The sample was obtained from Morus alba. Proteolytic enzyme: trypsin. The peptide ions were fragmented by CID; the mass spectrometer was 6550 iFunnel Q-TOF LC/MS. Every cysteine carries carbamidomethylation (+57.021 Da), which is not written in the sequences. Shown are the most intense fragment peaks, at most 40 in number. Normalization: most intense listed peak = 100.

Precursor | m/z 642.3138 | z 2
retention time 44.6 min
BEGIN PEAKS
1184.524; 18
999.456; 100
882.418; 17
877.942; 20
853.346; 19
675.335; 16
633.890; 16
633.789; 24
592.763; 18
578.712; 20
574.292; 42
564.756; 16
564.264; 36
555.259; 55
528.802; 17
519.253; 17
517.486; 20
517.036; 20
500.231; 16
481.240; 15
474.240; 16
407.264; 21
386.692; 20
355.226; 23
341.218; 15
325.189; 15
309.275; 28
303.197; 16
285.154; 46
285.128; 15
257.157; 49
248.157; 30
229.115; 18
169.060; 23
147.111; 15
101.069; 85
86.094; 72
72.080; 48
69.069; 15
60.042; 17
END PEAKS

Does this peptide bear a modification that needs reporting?
The answer is no.

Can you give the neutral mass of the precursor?
That works out to 1282.613 Da: (m/z − 1.00728) × 2.

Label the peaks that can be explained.
ion	m/z
y1	147.111
y3	407.264
y8	999.456
y8^2	500.231
y9^2	564.264
y10	1184.524
y10^2	592.763
b3	285.154
y9-H2O^2	555.259
a3	257.157
precursor-NH3^2	633.789
internal-GYFL	481.240
immonium V	72.080
immonium L/I	86.094
immonium Q	101.069

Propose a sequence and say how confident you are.
1) VGQPDCGYFLK 0.90

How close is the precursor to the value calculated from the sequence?
The computed m/z is 642.3081; the error is therefore +8.9 ppm.